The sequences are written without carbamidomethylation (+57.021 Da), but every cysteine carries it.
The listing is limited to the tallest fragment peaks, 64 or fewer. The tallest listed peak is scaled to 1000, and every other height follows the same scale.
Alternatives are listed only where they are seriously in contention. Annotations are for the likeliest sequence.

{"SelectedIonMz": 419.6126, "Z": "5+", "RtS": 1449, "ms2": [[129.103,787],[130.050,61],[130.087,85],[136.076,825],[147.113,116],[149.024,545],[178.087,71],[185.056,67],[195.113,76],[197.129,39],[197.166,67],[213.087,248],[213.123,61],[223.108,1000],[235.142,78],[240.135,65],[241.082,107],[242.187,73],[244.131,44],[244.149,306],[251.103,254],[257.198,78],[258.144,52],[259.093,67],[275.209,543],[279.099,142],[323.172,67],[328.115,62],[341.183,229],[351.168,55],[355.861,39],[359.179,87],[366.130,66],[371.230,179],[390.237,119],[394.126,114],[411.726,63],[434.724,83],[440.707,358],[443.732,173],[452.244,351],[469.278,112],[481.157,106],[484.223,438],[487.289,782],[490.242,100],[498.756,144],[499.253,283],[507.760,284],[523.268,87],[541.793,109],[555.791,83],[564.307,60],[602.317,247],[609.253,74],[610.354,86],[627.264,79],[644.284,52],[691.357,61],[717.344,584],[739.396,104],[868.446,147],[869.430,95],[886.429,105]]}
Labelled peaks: 129.103 y1-H2O; 130.087 y1-NH3; 136.076 imm Y; 147.113 y1; 213.087 DP internal; 223.108 SY-CO internal; 235.142 y4-H2O^2+; 240.135 EK-H2O internal; 241.082 EE-H2O internal; 242.187 b2; 244.131 DK internal; 244.149 y4^2+; 251.103 SY internal; 257.198 y2-H2O; 258.144 EK internal; 259.093 EE internal; 275.209 y2; 279.099 YD internal; 328.115 DDP internal; 341.183 PDK internal; 359.179 y6^2+; 366.130 SYD internal; 371.230 b3; 390.237 y3; 394.126 YDD internal; 434.724 b7-H2O^2+; 440.707 y7^2+; 443.732 b7^2+; 469.278 y4-H2O; 481.157 SYDD internal; 484.223 y8^2+; 487.289 y4; 498.756 b8-H2O^2+; 499.253 b8-NH3^2+; 507.760 b8^2+; 555.791 b9-NH3^2+; 564.307 b9^2+; 602.317 y5; 610.354 b5-H2O; 717.344 y6; 739.396 b6-H2O; 868.446 b7-H2O; 869.430 b7-NH3
Leading candidate: KIEKEEEQLSYDDPDKK
Probability correct: 0.99
Mass error: +4.8 ppm
Intensity explained: 82%
Residues whose order the peaks leave open: K1-I2, K4-E7

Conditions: Sample organism: Homo sapiens. Digestion protease: trypsin. Fragmented by HCD.